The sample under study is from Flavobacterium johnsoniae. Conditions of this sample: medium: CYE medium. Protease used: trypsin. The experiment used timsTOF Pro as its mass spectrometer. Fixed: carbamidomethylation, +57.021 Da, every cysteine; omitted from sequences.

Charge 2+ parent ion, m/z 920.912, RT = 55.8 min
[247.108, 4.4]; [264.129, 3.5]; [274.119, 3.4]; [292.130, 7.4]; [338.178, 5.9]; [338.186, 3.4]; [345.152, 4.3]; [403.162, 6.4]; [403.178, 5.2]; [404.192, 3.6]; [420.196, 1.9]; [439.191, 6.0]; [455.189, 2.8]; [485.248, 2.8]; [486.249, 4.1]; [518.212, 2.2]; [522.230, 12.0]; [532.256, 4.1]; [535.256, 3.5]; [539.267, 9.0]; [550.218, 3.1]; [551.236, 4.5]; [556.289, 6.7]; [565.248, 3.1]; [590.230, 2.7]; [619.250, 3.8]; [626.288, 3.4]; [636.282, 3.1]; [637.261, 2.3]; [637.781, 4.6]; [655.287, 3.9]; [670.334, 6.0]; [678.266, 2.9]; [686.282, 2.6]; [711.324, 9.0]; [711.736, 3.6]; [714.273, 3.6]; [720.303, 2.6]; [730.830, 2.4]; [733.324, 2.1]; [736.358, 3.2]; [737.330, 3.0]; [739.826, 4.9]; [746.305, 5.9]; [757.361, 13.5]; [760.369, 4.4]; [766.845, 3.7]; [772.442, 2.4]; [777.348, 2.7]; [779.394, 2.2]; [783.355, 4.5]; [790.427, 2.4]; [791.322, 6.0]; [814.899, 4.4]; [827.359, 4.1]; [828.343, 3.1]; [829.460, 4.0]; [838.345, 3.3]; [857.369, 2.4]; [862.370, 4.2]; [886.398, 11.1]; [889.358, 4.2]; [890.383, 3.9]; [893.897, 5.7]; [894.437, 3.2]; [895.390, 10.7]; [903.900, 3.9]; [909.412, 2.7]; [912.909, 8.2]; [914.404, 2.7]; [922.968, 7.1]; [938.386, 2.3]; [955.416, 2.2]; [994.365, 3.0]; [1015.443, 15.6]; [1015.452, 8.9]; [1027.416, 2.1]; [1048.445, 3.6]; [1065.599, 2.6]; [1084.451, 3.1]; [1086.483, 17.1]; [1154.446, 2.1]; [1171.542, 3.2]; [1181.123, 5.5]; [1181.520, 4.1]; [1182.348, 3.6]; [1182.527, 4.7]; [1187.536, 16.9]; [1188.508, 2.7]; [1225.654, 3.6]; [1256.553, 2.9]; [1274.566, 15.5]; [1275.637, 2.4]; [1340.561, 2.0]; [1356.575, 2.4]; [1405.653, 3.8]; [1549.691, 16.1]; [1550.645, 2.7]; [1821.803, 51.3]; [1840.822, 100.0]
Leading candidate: QYAGFSTAEESNAFYR
How sure: 0.99
Chemical formula: C82H113N21O28; Intensity explained: 48%; Backbone bonds with an ion: 13 of 15; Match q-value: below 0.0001; Measured neutral mass: 1839.809 Da; Residues whose order the peaks leave open: Q1-Y2, Y15-R16
Peak labels:
274.119: b2-18
292.130: b2
338.186: y2
345.152: b3-18
403.162: b4-17
420.196: b4
485.248: y3
539.267: y4-17
556.289: y4
636.282: b6-18
637.261: b6-17
637.781: y11^2
670.334: y5
711.324: y12^2
730.830: y13-18^2
737.330: b7-18
739.826: y13^2
757.361: y6
766.845: y14-17^2
886.398: y7
938.386: b9-17
955.416: b9
1015.452: y8
1084.451: b10
1086.483: y9
1154.446: b11-17
1187.536: y10
1256.553: y11-18
1274.566: y11
1356.575: b13
1549.691: y14
1840.822: parent